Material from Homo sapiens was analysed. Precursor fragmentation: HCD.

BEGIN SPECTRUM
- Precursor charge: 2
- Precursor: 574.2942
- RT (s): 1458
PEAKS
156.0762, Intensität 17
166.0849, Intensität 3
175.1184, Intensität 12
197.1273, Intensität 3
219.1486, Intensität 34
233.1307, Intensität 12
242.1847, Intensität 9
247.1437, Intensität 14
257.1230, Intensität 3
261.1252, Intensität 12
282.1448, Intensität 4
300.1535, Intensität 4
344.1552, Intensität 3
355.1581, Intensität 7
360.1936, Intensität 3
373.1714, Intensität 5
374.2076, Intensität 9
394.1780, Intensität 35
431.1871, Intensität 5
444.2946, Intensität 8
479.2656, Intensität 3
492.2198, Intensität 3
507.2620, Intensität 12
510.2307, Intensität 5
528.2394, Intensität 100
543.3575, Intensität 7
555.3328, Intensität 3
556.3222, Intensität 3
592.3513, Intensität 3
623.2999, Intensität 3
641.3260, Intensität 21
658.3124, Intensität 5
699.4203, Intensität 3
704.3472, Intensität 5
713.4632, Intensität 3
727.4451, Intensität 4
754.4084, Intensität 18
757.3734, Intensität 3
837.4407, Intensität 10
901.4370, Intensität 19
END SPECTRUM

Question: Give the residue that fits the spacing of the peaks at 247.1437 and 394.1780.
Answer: The residue mass of methionine (M) with oxidation is 147.0354, which matches the gap of 147.0343.

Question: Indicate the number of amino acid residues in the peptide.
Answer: Residue count: 10.

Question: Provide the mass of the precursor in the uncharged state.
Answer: 1146.574 Da; that is (m/z − 1.00728) times 2.

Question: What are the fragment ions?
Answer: 156.0762 -> y1, 257.1230 -> y2, 344.1552 -> y3, 431.1871 -> y4, 528.2394 -> y5, 641.3260 -> y6, 754.4084 -> y7, 901.4370 -> y8, 247.1437 -> b2, 394.1780 -> b3, 507.2620 -> b4, 510.2307 -> y5-H2O, 837.4407 -> y8-CH4SO, 219.1486 -> a2, 479.2656 -> a4, 233.1307 -> internal-M[+15.9949]L-CO, 261.1252 -> internal-M[+15.9949]L, 360.1936 -> internal-VM[+15.9949]L, 373.1714 -> internal-PSST, 374.2076 -> internal-M[+15.9949]LL

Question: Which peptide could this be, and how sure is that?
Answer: FVM[+15.9949]LLPSSTH (99%)

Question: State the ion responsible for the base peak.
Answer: m/z: 528.2394 | Ion: y5 | Description: the last 5 residues (PSSTH), charge 1+

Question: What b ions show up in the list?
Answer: b2, b3 and b4.

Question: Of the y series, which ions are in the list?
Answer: y1, y2, y3, y4, y5, y6, y7 and y8.

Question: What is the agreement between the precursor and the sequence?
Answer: m/z calculated: 574.2944. Resulting error: -0.4 ppm.